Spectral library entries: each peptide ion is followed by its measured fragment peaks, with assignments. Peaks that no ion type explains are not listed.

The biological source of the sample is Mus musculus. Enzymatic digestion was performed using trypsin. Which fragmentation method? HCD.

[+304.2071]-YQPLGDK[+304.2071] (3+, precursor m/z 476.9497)
- 596.336 / 999 = b2
- 623.368 / 742 = y3
- 468.278 / 332 = b1
- 451.321 / 218 = y1
- 183.149 / 190 = int(PL-CO)
- 566.348 / 118 = y2
- 736.453 / 86 = y4
- 568.342 / 60 = a2
- 305.215 / 53 = whole tag
- 579.311 / 47 = b2-NH3
- 417.257 / 46 = y5++
- 833.506 / 45 = y5
- 440.284 / 40 = a1
- 211.144 / 36 = int(PL)
- 136.076 / 22 = Imm-Y
- 268.166 / 20 = int(PLG)
- 383.193 / 20 = int(PLGD)
- 605.359 / 19 = y3-H2O
- 806.474 / 10 = b4
Certainty: firm

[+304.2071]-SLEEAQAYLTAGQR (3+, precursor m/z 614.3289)
- 634.374 / 999 = b3
- 763.416 / 650 = b4
- 808.430 / 481 = y7
- 532.284 / 383 = y5
- 645.369 / 349 = y6
- 136.076 / 291 = Imm-Y
- 879.465 / 287 = y8
- 505.330 / 183 = b2
- 431.236 / 182 = y4
- 834.453 / 172 = b5
- 175.119 / 159 = y1
- 1007.528 / 137 = y9
- 360.199 / 123 = y3
- 962.512 / 114 = b6
Certainty: firm

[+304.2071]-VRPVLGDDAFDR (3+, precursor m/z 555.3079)
- 175.119 / 999 = y1
- 745.905 / 666 = b11++ M+1
- 578.837 / 503 = b8++
- 508.253 / 483 = y4
- 745.404 / 481 = b11++
- 120.081 / 321 = Imm-F
- 623.279 / 281 = y5
- 795.328 / 243 = y7
- 1104.534 / 240 = y10
- 521.324 / 216 = b7++
- 614.356 / 180 = b9++
- 908.413 / 178 = y8
- 543.359 / 170 = b2-NH3
- 280.696 / 159 = b2++
- 158.093 / 137 = y1-NH3
- 739.481 / 130 = b4-NH3
- 273.120 / 118 = y2-NH3
- 688.392 / 102 = b10++ M+1
- 687.891 / 91 = b10++
Certainty: firm

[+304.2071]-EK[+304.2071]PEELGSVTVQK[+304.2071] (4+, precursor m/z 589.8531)
- 579.378 / 999 = y2
- 739.921 / 852 = b8++
- 611.352 / 823 = b5++
- 830.974 / 806 = b10-H2O++
- 730.916 / 799 = b8-H2O++
- 451.320 / 647 = y1
- 696.405 / 586 = b7++
- 667.895 / 493 = b6++
- 562.352 / 349 = y2-NH3
- 433.784 / 330 = b2++
- 839.980 / 309 = b10++
- 678.448 / 304 = y3
- 789.456 / 290 = b9++
- 779.495 / 262 = y4
- 546.832 / 200 = b4++
- 780.450 / 195 = b9-H2O++
- 173.129 / 192 = int(VT-CO)
- 281.680 / 165 = y2-NH3++
- 290.193 / 111 = y2++
- 561.370 / 98 = y2-H2O
- 201.124 / 98 = int(VT)
- 183.113 / 78 = int(VT-H2O)
Certainty: firm